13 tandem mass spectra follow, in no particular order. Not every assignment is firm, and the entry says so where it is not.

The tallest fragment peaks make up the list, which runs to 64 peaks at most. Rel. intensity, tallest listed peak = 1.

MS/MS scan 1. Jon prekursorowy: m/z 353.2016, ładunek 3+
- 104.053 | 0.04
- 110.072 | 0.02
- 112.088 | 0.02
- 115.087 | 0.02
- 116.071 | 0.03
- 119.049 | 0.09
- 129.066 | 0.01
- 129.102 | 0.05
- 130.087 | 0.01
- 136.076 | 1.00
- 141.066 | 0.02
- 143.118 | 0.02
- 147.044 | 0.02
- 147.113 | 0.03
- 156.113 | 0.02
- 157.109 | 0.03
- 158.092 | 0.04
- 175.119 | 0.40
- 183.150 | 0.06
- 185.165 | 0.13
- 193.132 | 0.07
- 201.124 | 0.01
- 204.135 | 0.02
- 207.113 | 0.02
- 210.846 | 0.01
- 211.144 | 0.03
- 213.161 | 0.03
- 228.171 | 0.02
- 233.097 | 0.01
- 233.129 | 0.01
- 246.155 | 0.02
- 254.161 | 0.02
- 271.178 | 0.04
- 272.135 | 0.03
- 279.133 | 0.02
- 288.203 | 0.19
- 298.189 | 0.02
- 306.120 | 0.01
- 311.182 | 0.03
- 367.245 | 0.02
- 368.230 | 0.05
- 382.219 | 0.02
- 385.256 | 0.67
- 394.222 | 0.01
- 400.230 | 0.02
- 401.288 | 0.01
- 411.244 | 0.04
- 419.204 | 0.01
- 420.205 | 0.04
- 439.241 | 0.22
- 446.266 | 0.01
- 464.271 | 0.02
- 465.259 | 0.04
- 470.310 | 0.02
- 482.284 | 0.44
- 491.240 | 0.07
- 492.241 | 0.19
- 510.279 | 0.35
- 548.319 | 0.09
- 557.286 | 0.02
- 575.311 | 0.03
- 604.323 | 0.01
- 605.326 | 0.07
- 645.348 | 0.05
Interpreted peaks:
175.119 → y(1) +R
288.203 → y(2) +L
385.256 → y(3) +P
193.132 → y(3)++
548.319 → y(4) +Y
254.161 → b(2) +RP
311.182 → b(3) +G
382.219 → b(4) +A
439.241 → b(5) +G
510.279 → b(6) +A
157.109 → y(1)-H2O
158.092 → y(1)-NH3
271.178 → y(2)-NH3
367.245 → y(3)-H2O
368.230 → y(3)-NH3
411.244 → a(5)
482.284 → a(6)
129.066 → int(GA)
183.150 → int(PL-CO)
211.144 → int(PL)
112.088 → imm. R-NH3
136.076 → imm. Y
Call: RPGAGAYPLR
Posterior probability: 99%
Alternative assignments: nothing close
Molecular formula: C47H76N16O12; Precursor mass error: +0.1 ppm; Intensity explained: 74%; Protein's organism: Bacillus subtilis

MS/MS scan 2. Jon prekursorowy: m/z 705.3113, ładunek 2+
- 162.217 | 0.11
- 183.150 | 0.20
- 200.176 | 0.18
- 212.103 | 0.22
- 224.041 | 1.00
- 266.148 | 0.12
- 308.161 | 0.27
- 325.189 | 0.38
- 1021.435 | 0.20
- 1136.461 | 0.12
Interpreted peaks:
212.103 → b(2) +NP
325.189 → b(3) +I
1021.435 → y(10)-CH4SO
308.161 → b(3)-NH3
Call: NPIGSENM[+15.9949]TGM[+15.9949]AR
Posterior probability: 60%
Alternative assignments: nothing close

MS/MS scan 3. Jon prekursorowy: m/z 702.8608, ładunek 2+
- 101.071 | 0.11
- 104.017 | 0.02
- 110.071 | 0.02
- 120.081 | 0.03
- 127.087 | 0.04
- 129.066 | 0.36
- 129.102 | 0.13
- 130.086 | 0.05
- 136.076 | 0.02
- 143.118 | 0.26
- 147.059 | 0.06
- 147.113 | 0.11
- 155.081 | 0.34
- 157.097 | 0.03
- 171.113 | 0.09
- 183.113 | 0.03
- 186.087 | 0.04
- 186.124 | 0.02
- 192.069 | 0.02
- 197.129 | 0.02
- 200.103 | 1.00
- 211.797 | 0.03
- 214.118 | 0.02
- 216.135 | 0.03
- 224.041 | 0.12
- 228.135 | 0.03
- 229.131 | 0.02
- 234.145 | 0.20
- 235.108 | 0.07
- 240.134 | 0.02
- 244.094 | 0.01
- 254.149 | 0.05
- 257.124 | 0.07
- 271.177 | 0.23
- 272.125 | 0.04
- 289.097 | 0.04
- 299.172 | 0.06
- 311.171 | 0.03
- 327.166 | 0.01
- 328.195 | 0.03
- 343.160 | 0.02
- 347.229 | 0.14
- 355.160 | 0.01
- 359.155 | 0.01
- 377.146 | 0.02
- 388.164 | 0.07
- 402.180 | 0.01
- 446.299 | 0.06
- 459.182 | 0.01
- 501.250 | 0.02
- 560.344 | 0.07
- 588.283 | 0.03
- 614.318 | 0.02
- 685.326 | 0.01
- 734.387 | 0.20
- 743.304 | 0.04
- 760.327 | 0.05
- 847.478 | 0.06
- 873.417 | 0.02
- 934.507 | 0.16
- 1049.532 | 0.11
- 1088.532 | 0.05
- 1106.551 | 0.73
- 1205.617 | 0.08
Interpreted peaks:
147.113 → y(1) +K
234.145 → y(2) +S
347.229 → y(3) +L
446.299 → y(4) +V
560.344 → y(5) +N
734.387 → y(6) +C[+71.0371]
847.478 → y(7) +L
934.507 → y(8) +S
1049.532 → y(9) +D
1106.551 → y(10) +G
1205.617 → y(11) +V
129.066 → b(2) +GA
200.103 → b(3) +A
299.172 → b(4) +V
129.102 → y(1)-H2O
130.086 → y(1)-NH3
216.135 → y(2)-H2O
1088.532 → y(10)-H2O
101.071 → a(2)
271.177 → a(4)
143.118 → int(AV-CO)
157.097 → int(VG)
171.113 → int(AV)
186.124 → int(NV-CO)
214.118 → int(NV)
228.135 → int(AVG)
272.125 → int(VGD)
289.097 → int(C[+71.0371]N)
343.160 → int(AVGD)
359.155 → int(VGDS)
388.164 → int(C[+71.0371]NV)
402.180 → int(LC[+71.0371]N)
501.250 → int(LC[+71.0371]NV)
Call: GAAVGDSLC[+71.0371]NVLSK
Posterior probability: 90%
Alternative assignments: nothing close
Protein's organism: Bacillus subtilis

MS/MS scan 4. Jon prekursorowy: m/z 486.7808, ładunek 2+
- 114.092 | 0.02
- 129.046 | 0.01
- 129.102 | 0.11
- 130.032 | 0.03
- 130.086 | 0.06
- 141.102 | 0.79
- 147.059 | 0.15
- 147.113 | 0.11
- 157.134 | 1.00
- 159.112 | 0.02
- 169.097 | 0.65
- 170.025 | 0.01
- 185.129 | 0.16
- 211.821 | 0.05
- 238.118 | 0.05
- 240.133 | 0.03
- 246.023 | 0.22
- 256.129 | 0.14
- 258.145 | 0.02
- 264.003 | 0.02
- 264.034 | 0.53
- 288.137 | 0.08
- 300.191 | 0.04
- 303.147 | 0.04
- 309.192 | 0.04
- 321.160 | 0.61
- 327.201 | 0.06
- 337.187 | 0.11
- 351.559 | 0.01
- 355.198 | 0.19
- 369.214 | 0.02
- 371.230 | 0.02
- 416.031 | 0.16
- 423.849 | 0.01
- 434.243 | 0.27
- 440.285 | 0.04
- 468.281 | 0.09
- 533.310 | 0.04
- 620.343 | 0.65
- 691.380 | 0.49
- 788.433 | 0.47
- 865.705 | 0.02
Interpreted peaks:
147.113 → y(1) +K
321.160 → y(2) +C[+71.0371]
434.243 → y(3) +I
533.310 → y(4) +V
620.343 → y(5) +S
691.380 → y(6) +A
788.433 → y(7) +P
185.129 → b(2) +AI
129.102 → y(1)-H2O
130.086 → y(1)-NH3
303.147 → y(2)-H2O
337.187 → y(6)-H2O++
157.134 → a(2)
141.102 → int(PA-CO)
169.097 → int(PA)
238.118 → int(PAS-H2O)
240.133 → int(ASV-H2O)
256.129 → int(PAS)
258.145 → int(ASV)
288.137 → int(IC[+71.0371])
300.191 → int(SVI)
355.198 → int(PASV)
369.214 → int(IPAS)
371.230 → int(ASVI)
468.281 → int(PASVI)
Call: AIPASVIC[+71.0371]K
Posterior probability: 90%
Alternative assignments: nothing close
Protein's organism: Bacillus subtilis

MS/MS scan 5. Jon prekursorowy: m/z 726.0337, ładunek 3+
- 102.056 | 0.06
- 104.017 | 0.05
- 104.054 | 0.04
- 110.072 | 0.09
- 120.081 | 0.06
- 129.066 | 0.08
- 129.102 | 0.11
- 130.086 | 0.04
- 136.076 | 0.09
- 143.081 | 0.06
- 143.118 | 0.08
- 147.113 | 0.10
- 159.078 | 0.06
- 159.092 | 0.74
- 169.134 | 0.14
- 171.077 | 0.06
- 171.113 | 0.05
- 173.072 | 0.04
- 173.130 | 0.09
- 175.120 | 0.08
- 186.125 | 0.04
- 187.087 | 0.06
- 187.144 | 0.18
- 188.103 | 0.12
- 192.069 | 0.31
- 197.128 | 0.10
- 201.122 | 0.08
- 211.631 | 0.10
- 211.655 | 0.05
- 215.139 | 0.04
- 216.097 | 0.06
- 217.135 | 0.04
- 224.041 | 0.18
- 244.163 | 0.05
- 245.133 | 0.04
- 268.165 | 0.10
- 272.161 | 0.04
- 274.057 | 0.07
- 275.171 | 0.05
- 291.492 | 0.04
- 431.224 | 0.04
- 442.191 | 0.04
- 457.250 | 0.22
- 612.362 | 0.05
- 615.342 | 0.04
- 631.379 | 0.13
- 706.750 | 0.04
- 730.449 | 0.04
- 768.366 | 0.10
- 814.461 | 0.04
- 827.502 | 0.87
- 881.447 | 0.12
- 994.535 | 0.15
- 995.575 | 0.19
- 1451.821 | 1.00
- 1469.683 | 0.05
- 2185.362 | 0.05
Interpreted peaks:
147.113 → y(1) +K
275.171 → y(3) +AG
631.379 → y(7)
730.449 → y(8) +V
827.502 → y(9) +P
216.097 → b(2) +NT
129.102 → y(1)-H2O
130.086 → y(1)-NH3
186.125 → y(2)-H2O
272.161 → y(6)-NH3++
995.575 → y(10)-H2O
188.103 → a(2)
268.165 → int(PVA)
120.081 → imm. F
159.092 → imm. W
Call: NTPFNGISC[+71.0371]TGWPVATIAAGK
Posterior probability: 90%
Alternative assignments: nothing close
Protein's organism: Bacillus subtilis

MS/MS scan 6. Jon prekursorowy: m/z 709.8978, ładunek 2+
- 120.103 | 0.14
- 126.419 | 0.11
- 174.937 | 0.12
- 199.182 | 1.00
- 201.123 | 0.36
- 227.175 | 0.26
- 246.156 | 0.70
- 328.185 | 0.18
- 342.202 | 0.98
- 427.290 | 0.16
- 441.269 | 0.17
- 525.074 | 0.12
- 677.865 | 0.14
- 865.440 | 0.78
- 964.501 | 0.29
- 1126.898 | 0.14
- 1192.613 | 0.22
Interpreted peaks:
246.156 → y(2) +AR
865.440 → y(7)
964.501 → y(8) +V
1192.613 → y(10) +DI
227.175 → b(2) +LI
342.202 → b(3) +D
199.182 → a(2)
328.185 → int(DIV)
441.269 → int(IDIV)
Call: LIDIVYELVDAR
Posterior probability: 90%
Alternative assignments: nothing close
Molecular formula: C65H107N15O20; Precursor mass error: -0.4 ppm; Intensity explained: 78%; Protein's organism: Bacillus subtilis

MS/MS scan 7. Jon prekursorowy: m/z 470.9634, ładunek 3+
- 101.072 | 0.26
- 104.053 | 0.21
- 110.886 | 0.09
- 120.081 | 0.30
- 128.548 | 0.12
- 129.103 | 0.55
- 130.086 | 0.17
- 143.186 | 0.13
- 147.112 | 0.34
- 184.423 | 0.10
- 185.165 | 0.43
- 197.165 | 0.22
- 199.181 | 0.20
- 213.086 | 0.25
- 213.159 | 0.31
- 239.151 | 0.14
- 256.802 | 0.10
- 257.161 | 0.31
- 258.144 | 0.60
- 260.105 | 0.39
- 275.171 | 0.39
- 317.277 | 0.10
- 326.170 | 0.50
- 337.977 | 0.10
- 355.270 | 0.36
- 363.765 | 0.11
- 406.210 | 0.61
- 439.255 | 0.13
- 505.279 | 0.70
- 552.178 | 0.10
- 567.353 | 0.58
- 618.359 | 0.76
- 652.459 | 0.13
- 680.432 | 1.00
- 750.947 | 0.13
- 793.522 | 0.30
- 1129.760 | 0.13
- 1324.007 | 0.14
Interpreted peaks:
147.112 → y(1) +K
275.171 → y(2) +Q
406.210 → y(3) +M
505.279 → y(4) +V
618.359 → y(5) +L
355.270 → b(3) +KLL
567.353 → b(5) +PD
680.432 → b(6) +L
793.522 → b(7) +L
129.103 → y(1)-H2O
130.086 → y(1)-NH3
257.161 → y(2)-H2O
258.144 → y(2)-NH3
185.165 → int(LV-CO)
213.086 → int(PD)
213.159 → int(LV)
260.105 → int(MQ)
326.170 → int(LPD)
439.255 → int(LLPD)
101.072 → imm. Q
104.053 → imm. M
Call: KLLPDLLLVMQK
Posterior probability: 99%
Alternative assignments: nothing close
Molecular formula: C66H119N15O16S; Precursor mass error: +0.3 ppm; Intensity explained: 80%; Protein's organism: Bacillus subtilis

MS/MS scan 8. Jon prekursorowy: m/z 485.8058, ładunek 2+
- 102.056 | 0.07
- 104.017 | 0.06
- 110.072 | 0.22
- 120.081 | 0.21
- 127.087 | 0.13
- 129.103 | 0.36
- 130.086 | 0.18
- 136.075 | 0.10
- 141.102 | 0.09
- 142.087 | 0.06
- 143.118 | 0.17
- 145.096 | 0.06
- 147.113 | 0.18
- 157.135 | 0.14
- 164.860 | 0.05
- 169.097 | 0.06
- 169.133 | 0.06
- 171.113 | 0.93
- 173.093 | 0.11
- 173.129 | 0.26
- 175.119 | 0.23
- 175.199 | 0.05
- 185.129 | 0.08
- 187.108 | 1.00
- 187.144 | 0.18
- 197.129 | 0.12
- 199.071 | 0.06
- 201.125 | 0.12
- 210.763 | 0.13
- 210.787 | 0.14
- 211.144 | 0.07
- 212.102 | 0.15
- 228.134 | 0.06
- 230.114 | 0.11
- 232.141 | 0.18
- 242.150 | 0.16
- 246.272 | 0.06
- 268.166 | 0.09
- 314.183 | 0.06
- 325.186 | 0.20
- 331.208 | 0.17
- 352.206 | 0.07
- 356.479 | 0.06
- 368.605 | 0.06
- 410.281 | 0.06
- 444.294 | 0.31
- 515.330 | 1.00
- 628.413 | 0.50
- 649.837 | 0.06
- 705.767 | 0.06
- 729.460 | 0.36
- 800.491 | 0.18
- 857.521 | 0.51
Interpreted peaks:
175.119 → y(1) +R
232.141 → y(2) +G
331.208 → y(3) +V
444.294 → y(4) +L
515.330 → y(5) +A
628.413 → y(6) +L
729.460 → y(7) +T
857.521 → y(9) +GA
171.113 → b(2) +LG
242.150 → b(3) +A
314.183 → y(3)-NH3
325.186 → b(4)-H2O
143.118 → a(2)
145.096 → int(AT-CO)
157.135 → int(LA-CO)
173.093 → int(AT)
185.129 → int(LA)
212.102 → int(GAT-H2O)
230.114 → int(GAT)
Call: LGATLALVGR
Posterior probability: 99%
Alternative assignments: nothing close
Molecular formula: C43H79N13O12; Precursor mass error: -0.1 ppm; Intensity explained: 54%; Protein's organism: Bacillus subtilis

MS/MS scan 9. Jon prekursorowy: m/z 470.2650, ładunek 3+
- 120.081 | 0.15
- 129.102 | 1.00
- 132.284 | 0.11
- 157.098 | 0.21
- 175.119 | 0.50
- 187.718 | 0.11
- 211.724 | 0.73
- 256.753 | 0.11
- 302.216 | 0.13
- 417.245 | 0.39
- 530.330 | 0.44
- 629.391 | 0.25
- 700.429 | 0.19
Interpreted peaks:
175.119 → y(1) +R
417.245 → y(3) +IE
530.330 → y(4) +L
629.391 → y(5) +V
700.429 → y(6) +A
157.098 → b(2) +GV
129.102 → a(2)
Call: GVGPDSPVAVLIER
Posterior probability: 90%
Alternative assignments: nothing close
Molecular formula: C62H105N17O20; Precursor mass error: +0.7 ppm; Intensity explained: 69%; Protein's organism: Bacillus subtilis

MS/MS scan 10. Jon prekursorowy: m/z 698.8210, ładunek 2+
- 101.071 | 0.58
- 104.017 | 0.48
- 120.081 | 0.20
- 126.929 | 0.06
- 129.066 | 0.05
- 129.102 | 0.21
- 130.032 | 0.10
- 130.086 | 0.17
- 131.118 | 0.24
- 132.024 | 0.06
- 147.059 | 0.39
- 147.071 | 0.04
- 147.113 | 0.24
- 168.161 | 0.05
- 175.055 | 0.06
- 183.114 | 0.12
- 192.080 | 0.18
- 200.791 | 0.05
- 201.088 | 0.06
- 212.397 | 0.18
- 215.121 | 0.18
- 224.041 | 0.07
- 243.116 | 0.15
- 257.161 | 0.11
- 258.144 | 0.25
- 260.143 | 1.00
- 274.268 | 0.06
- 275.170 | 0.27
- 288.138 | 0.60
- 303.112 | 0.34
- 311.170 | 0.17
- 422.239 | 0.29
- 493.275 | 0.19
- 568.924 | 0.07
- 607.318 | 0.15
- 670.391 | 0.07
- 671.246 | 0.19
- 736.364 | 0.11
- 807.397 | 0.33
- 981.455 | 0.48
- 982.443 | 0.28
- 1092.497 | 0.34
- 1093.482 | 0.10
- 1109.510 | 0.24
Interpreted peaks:
147.113 → y(1) +K
275.170 → y(2) +Q
422.239 → y(3) +F
493.275 → y(4) +A
607.318 → y(5) +N
736.364 → y(6) +E
807.397 → y(7) +A
981.455 → y(8) +C[+71.0371]
1109.510 → y(9) +Q
288.138 → b(2) +LC[+71.0371]
129.102 → y(1)-H2O
130.086 → y(1)-NH3
257.161 → y(2)-H2O
258.144 → y(2)-NH3
260.143 → a(2)
201.088 → int(AE)
303.112 → int(C[+71.0371]Q)
101.071 → imm. Q
120.081 → imm. F
Call: LC[+71.0371]QC[+71.0371]AENAFQK
Posterior probability: 90%
Alternative assignments: nothing close
Protein's organism: Bacillus subtilis

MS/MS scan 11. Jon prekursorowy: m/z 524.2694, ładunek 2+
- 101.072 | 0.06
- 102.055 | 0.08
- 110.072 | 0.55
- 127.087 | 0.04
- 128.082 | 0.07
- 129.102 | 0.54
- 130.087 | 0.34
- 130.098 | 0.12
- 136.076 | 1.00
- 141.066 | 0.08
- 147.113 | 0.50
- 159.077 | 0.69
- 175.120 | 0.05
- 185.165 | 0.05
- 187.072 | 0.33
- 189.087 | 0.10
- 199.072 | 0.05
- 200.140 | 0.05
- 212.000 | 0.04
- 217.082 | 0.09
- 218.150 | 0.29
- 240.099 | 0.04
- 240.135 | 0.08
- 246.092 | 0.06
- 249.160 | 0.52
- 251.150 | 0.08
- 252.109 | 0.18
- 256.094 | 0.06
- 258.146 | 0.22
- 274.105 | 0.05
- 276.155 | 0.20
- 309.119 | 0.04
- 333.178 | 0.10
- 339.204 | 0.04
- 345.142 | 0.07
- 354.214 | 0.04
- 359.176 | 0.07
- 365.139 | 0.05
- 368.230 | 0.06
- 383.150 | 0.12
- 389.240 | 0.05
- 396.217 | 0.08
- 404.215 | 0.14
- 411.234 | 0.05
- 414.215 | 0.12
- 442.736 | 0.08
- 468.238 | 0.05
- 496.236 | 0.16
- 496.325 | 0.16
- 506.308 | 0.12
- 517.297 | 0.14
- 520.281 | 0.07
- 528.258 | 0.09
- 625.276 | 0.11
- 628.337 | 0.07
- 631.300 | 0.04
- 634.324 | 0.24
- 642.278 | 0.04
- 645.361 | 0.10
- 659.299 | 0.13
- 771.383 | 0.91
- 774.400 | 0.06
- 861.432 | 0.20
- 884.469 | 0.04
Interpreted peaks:
147.113 → y(1) +K
276.155 → y(2) +E
389.240 → y(3) +I
520.281 → y(4) +M
634.324 → y(5) +N
771.383 → y(6) +H
884.469 → y(7) +L
442.736 → y(7)++
414.215 → b(3) +YLH
528.258 → b(4) +N
659.299 → b(5) +M
129.102 → y(1)-H2O
130.087 → y(1)-NH3
258.146 → y(2)-H2O
642.278 → b(5)-NH3
249.160 → a(2)
631.300 → a(5)
246.092 → int(NM)
251.150 → int(LH)
252.109 → int(HN)
359.176 → int(NMI)
383.150 → int(HNM)
496.236 → int(LHNM)
102.055 → imm. E
110.072 → imm. H
136.076 → imm. Y
Call: YLHNMIEK
Posterior probability: 99%
Alternative assignments: nothing close
Molecular formula: C47H74N12O13S; Precursor mass error: +2.2 ppm; Intensity explained: 62%; Protein's organism: Bacillus subtilis

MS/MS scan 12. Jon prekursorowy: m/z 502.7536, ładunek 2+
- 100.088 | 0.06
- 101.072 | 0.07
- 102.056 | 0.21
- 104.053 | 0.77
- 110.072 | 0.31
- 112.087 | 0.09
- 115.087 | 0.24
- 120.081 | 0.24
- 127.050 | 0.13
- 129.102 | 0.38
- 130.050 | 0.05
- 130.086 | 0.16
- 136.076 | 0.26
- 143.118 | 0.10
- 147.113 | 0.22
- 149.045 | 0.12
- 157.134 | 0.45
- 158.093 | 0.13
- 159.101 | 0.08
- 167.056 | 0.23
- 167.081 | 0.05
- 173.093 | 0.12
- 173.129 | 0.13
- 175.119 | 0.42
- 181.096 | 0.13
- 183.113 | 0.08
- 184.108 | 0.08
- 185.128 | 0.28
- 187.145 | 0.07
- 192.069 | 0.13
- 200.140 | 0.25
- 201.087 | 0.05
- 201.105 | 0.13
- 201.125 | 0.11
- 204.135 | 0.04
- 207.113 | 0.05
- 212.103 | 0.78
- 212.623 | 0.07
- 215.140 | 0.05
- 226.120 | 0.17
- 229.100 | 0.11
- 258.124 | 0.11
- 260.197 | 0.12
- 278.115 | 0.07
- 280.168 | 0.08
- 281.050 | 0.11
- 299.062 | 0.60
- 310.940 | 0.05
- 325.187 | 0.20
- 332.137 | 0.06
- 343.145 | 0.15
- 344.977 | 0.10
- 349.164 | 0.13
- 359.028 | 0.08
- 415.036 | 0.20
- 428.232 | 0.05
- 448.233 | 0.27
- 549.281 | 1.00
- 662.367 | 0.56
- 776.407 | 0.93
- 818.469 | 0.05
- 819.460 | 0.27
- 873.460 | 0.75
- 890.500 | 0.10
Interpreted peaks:
175.119 → y(1) +R
349.164 → y(2) +C[+71.0371]
448.233 → y(3) +V
549.281 → y(4) +T
662.367 → y(5) +I
776.407 → y(6) +N
873.460 → y(7) +P
229.100 → b(2) +MP
343.145 → b(3) +N
158.093 → y(1)-NH3
332.137 → y(2)-NH3
428.232 → y(7)-H2O++
201.105 → a(2)
173.129 → int(TV-CO)
183.113 → int(TV-H2O)
184.108 → int(PN-CO)
187.145 → int(IT-CO)
201.125 → int(TV)
212.103 → int(PN)
215.140 → int(IT)
325.187 → int(PNI)
104.053 → imm. M
112.087 → imm. R-NH3
Call: MPNITVC[+71.0371]R
Posterior probability: 90%
Alternative assignments: nothing close
Protein's organism: Bacillus subtilis

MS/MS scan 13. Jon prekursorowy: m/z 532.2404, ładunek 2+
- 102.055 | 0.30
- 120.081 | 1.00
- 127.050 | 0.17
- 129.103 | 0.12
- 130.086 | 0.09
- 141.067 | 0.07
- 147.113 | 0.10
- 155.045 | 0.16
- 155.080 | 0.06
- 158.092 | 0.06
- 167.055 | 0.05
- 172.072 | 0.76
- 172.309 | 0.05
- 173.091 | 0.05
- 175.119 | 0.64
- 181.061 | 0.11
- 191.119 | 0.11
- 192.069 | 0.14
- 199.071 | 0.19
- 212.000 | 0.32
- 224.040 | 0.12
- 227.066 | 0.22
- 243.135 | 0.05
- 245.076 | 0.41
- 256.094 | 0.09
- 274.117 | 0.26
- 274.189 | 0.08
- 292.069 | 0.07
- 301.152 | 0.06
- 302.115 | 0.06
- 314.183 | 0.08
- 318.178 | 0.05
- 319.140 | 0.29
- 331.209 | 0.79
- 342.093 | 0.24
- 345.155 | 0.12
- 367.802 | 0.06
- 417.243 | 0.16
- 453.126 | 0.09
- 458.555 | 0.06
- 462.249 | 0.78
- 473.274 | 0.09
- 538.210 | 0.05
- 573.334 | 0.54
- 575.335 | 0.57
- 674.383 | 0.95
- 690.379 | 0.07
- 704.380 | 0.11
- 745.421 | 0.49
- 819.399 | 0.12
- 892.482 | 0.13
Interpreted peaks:
175.119 → y(1) +R
274.189 → y(2) +V
331.209 → y(3) +G
462.249 → y(4) +M
575.335 → y(5) +L
704.380 → y(6) +E
819.399 → y(7) +D
245.076 → b(2) +ED
158.092 → y(1)-NH3
314.183 → y(3)-NH3
227.066 → b(2)-H2O
342.093 → b(3)-H2O
102.055 → a(1)
Call: EDDELMGVR
Posterior probability: 99%
Alternative assignments: nothing close
Molecular formula: C42H70N12O18S; Precursor mass error: +1.0 ppm; Intensity explained: 37%; Protein's organism: Bacillus subtilis

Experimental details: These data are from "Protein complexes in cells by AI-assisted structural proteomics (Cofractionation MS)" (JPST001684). Species: Bacillus subtilis subsp. subtilis str. 168. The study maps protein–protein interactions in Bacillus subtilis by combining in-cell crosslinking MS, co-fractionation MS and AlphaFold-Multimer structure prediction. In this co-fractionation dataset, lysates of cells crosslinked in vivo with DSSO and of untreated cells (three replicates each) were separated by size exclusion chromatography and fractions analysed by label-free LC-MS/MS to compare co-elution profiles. B. subtilis 168 cells crosslinked in cell with DSSO or untreated, lysed, native size-exclusion co-fractionation, trypsin digestion, C18 cleanup; label-free LC-MS/MS on Q Exactive HF with Ultimate 3000, 90 min gradient; MaxQuant peak lists. Proteins were cut into peptides with trypsin.